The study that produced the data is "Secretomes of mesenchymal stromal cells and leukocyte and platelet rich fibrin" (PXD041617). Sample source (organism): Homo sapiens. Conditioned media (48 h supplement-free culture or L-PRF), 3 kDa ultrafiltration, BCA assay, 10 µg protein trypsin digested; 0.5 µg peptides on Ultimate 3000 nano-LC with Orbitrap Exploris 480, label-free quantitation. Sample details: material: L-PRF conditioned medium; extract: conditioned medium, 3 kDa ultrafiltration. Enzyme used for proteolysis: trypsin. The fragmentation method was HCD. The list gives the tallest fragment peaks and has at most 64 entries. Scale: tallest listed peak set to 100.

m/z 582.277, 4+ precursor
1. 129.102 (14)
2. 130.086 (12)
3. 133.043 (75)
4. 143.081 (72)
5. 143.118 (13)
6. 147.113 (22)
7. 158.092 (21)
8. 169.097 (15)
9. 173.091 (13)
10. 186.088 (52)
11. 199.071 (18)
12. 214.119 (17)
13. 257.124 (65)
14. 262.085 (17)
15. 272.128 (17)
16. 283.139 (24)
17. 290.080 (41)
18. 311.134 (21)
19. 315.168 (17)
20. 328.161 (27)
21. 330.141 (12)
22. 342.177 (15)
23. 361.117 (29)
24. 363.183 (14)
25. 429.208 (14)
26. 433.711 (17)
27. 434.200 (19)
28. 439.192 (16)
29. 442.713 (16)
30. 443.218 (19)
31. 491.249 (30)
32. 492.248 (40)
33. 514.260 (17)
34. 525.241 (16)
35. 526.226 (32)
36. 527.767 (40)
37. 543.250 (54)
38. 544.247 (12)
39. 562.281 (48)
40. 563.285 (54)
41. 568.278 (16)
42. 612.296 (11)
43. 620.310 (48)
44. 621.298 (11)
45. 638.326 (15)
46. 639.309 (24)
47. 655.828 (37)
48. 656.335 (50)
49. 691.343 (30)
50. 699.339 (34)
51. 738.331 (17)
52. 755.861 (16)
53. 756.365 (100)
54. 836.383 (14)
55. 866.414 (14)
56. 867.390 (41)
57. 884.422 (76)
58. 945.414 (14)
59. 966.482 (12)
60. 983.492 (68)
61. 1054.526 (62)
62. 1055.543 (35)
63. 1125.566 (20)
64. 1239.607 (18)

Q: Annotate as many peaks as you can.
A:
129.102 y1-H2O
130.086 y1-NH3
133.043 immonium C(cam)
143.081 b2
147.113 y1
158.092 internal AN-CO
173.091 internal AT
186.088 internal AN
214.119 b3
257.124 internal AAN
262.085 internal C(cam)E-CO
290.080 internal C(cam)E
315.168 b4
328.161 internal AANA
330.141 internal TNN
342.177 internal NNL
361.117 internal C(cam)EA
429.208 b5
433.711 y8-H2O 2+
434.200 y8-NH3 2+
442.713 y8 2+
491.249 y4
492.248 y9 2+
525.241 b6-H2O
526.226 b6-NH3
527.767 y10 2+
543.250 b6
562.281 y5
563.285 y11 2+
620.310 y12 2+
638.326 b7-H2O
639.309 b7-NH3
655.828 y13 2+
656.335 b7
691.343 y14 2+
699.339 y6
755.861 y15 2+
756.365 y7
866.414 y8-H2O
867.390 y8-NH3
884.422 y8
945.414 b9
983.492 y9
1054.526 y10
1125.566 y11
1239.607 y12

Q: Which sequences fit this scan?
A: AAATNNLC(cam)EAANAAVQGHASQEK
Conf.: 0.99
Alternatives: none in contention

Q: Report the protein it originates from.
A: Talin-1 (TLN1, Q9Y490), residues 2401 to 2423.